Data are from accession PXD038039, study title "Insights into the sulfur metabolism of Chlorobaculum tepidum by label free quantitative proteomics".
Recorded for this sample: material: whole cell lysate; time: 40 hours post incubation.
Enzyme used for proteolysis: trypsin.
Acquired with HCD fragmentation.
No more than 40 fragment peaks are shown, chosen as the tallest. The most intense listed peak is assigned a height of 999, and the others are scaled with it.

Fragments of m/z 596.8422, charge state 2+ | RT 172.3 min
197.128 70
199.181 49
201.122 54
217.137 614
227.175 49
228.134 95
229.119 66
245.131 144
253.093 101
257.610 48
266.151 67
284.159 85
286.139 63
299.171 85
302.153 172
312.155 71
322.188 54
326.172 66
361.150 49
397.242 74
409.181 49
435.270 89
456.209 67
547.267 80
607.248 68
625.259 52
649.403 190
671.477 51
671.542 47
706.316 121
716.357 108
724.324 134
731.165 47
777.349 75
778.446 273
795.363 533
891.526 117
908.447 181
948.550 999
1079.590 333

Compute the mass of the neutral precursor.
(m/z − 1.00728) × 2 = 1191.670 Da.

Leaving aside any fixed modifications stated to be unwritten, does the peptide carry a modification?
No modifications to list.

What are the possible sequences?
* IMGLETILFR, 0.99

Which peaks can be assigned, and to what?
| m/z | ion |
|---|---|
| 948.550 | y8 |
| 217.137 | a2 |
| 1079.590 | y9 |
| 778.446 | y6 |
| 649.403 | y5 |
| 302.153 | b3 |
| 245.131 | b2 |
| 891.526 | y7 |
| 435.270 | y3 |
| 322.188 | y2 |
| 227.175 | int. IL |
| 199.181 | int. IL-CO |

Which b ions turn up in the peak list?
b2 and b3.

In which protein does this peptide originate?
Dihydroorotase (pyrC, Q8KDK5), residues 377 to 386.

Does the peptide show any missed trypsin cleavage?
Zero missed sites.

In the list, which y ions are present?
y2, y3, y5, y6, y7, y8 and y9.